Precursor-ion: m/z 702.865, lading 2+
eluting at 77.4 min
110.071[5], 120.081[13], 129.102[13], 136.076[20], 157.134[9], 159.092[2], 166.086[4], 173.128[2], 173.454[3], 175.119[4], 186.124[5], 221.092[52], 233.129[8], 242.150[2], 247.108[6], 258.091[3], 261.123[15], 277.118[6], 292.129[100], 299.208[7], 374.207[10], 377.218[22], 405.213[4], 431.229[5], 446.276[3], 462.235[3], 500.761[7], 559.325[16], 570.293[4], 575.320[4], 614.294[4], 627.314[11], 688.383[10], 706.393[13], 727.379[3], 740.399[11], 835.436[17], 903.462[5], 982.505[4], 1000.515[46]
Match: YGAIPYLGKFEF
Reliability: near certain, 99%
Modified residues: none; Formula: C71H97N13O17; Theoretical neutral mass: 1403.7125 Da; Bonds covered: 8 of 11
Ion assignments:
  292.129 b3
  221.092 b2
  1000.515 y8
  377.218 a4
  136.076 imm Y
  835.436 b8
  559.325 int. PYLGK
  261.123 int. PY
  120.081 imm F
  706.393 int. PYLGKF
  627.314 y5
  740.399 y6
  374.207 int. IPY
  233.129 int. PY-CO
  299.208 int. LGK
  500.761 y8++
  277.118 y2-H2O
  186.124 int. GK
  903.462 y7
  431.229 int. PYLG
  405.213 b4
  570.293 y4
  982.505 y8-H2O
  166.086 y1
  462.235 int. GKFE
  446.276 int. LGKF
  242.150 int. GAI

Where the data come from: The study's record names Sulfurospirillum multivorans and Sulfurospirillum cavolei NBRC 109482. Recorded for this sample: material: cells; extract: crude extract, short SDS gel cleanup. The peptides come from proteins digested with trypsin. MS2 spectra: HCD, acquired on Orbitrap Fusion.